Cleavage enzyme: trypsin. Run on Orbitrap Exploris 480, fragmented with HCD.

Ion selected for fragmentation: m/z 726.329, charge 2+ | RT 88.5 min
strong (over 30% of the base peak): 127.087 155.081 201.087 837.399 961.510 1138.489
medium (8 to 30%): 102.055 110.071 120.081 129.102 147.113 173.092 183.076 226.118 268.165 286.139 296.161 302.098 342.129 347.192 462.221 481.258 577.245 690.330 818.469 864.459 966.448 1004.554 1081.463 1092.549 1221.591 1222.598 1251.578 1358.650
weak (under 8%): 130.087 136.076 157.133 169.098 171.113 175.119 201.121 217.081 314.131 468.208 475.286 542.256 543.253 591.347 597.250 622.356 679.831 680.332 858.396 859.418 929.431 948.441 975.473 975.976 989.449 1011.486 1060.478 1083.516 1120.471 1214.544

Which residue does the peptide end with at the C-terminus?
It is lysine (K).

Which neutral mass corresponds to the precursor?
M = (m/z − 1.00728) × 2 = 1450.643 Da.

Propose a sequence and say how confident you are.
EAIGDEFLDDAEK, 99%

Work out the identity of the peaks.
- 102.055: a1+
- 120.081: immonium F
- 129.102: y1-H2O+
- 130.087: y1-NH3+
- 147.113: y1+
- 171.113: internal-IG
- 173.092: a2+
- 183.076: b2-H2O+
- 201.087: b2+
- 286.139: internal-IGD
- 296.161: b3-H2O+
- 302.098: internal-GDE
- 347.192: y3+
- 462.221: y4+
- 468.208: b5-H2O+
- 577.245: y5+
- 597.250: b6-H2O+
- 690.330: y6+
- 837.399: y7+
- 948.441: y8-H2O+
- 966.448: y8+
- 1081.463: y9+
- 1120.471: y10-H2O+
- 1138.489: y10+
- 1251.578: y11+
Probably mixed in: GPASEVYLHEMPGGQFTNLK/3 at m/z 725.69, with b2+ 155.081, b3+ 226.118, y4+ 475.286, y5+ 622.356, y8+ 864.459, y9+ 961.510, b10+ 1083.516, y10+ 1092.549, b11+ 1214.544, y11+ 1221.591, y12+ 1358.650